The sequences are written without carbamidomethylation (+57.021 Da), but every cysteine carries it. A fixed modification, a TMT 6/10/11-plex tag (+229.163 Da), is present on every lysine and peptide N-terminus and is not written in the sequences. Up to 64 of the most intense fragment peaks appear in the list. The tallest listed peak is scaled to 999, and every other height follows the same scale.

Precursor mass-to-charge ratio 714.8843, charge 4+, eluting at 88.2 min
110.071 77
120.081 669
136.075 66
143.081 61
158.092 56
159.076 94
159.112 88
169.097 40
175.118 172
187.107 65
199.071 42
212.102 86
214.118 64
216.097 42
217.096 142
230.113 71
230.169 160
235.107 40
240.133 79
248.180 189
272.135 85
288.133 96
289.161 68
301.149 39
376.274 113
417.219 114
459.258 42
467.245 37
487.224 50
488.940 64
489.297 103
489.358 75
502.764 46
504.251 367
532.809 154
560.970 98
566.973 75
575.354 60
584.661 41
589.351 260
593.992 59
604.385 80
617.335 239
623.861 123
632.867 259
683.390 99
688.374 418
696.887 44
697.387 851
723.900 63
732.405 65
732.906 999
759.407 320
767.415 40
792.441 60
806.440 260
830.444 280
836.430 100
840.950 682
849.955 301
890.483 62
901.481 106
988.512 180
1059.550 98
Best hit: KNFESLSEAFSVASAAAALSQNR
Estimated probability: 0.99
Calculated monoisotopic mass: 2855.5183 Da; Explained intensity: 83%; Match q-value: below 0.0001; Neutral mass: 2855.508 Da
Annotation: 175.118 = y1 | 289.161 = y2 | 417.219 = y3 | 504.251 = y4 | 617.335 = y5 | 688.374 = y6 | 759.407 = y7 | 830.444 = y8 | 901.481 = y9 | 988.512 = y10 | 1059.550 = y11 | 489.297 = b4^2 | 532.809 = b5^2 | 589.351 = b6^2 | 632.867 = b7^2 | 697.387 = b8^2 | 732.906 = b9^2 | 806.440 = b10^2 | 849.955 = b11^2 | 158.092 = y1-NH3 | 272.135 = y2-NH3 | 487.224 = y4-NH3 | 623.861 = b7-H2O^2 | 723.900 = b9-H2O^2 | 840.950 = b11-H2O^2 | 890.483 = b12-H2O^2 | 143.081 = internal-AA | 159.076 = internal-AS | 159.112 = internal-SV-CO | 169.097 = internal-SV-H2O | 187.107 = internal-SV | 212.102 = internal-ASA-H2O | 214.118 = internal-AAA | 216.097 = internal-SQ | 217.096 = internal-FS-H2O | 230.113 = internal-ASA | 235.107 = internal-FS | 301.149 = internal-ASAA | 120.081 = immonium F | 230.169 = cleaved tag

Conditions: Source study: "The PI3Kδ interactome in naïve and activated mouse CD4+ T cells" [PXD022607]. Sample: Mus musculus. Streptavidin pull-down of p110δ-AviTag or control from lysates; in-gel trypsin digestion; TMT10plex labelling; high-pH reversed-phase fractionation; nLC-MS/MS on Q Exactive Plus with HCD. Recorded for this sample: material: CD4+ T cell blasts; extract: streptavidin affinity purification; mixed: p110δ-AviTag vs control pull-down, unstimulated vs TCR-stimulated. For digestion, trypsin was used. Acquisition details: instrument Q Exactive Plus, fragmentation HCD.